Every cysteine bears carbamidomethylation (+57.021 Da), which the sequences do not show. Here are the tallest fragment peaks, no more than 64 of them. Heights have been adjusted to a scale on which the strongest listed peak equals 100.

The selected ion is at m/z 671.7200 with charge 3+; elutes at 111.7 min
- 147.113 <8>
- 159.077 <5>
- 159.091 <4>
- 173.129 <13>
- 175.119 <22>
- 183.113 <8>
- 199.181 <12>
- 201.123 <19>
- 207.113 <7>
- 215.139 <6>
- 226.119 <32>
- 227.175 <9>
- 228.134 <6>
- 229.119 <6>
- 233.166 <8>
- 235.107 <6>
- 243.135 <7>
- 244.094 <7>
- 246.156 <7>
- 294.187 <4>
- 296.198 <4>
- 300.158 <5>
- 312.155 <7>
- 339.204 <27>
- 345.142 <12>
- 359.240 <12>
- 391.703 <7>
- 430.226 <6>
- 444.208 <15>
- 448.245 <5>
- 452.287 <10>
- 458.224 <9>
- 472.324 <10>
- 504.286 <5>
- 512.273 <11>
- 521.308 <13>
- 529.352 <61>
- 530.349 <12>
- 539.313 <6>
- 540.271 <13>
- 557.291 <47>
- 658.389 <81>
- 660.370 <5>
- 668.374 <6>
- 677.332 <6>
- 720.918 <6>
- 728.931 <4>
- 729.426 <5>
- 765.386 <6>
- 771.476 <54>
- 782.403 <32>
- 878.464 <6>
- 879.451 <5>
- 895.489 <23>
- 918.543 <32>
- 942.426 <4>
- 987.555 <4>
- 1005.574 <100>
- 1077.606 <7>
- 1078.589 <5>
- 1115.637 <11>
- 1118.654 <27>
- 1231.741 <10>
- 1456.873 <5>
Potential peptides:
- VTENIPQIISFIEGIIAR, 0.99
Elemental formula: C92H153N23O27
Calculated mass: 2012.1306 Da
Mass error: +3.7 ppm
Cleavages seen: 13 of 17
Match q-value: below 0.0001
Organism: Homo sapiens
Residues the ladder does not order: V1-T2, E3-N4, P6-Q7, E13-G14
Peak annotations: a2 at 173.129; y1 at 175.119; b2-H2O at 183.113; internal II-CO at 199.181; b2 at 201.123; internal SF-CO at 207.113; internal IE-CO at 215.139; internal PQ at 226.119; internal II at 227.175; internal NI at 228.134; internal SF at 235.107; internal IE at 243.135; internal EN at 244.094; y2 at 246.156; internal IEG at 300.158; b3-H2O at 312.155; internal IPQ at 339.204; internal TEN at 345.142; y3 at 359.240; b4 at 444.208; internal IPQI at 452.287; internal TENI at 458.224; y4 at 472.324; b5-NH3 at 540.271; b5 at 557.291; y6 at 658.389; y13 2+ at 728.931; y13 2+ 13C at 729.426; y7 at 771.476; b7 at 782.403; b8-NH3 at 878.464; b8 at 895.489; y8 at 918.543; y9-H2O at 987.555; y9 at 1005.574; y10 at 1118.654; y11 at 1231.741

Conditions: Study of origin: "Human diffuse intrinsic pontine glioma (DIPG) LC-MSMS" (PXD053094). The origin of the sample is Homo sapiens. Experimental condition: material: anti-Flag immunoprecipitate from whole-cell lysate; extract: Flag affinity pull-down, SDS-PAGE gel bands. Digestion enzyme: trypsin. Acquired on Q Exactive HF with HCD.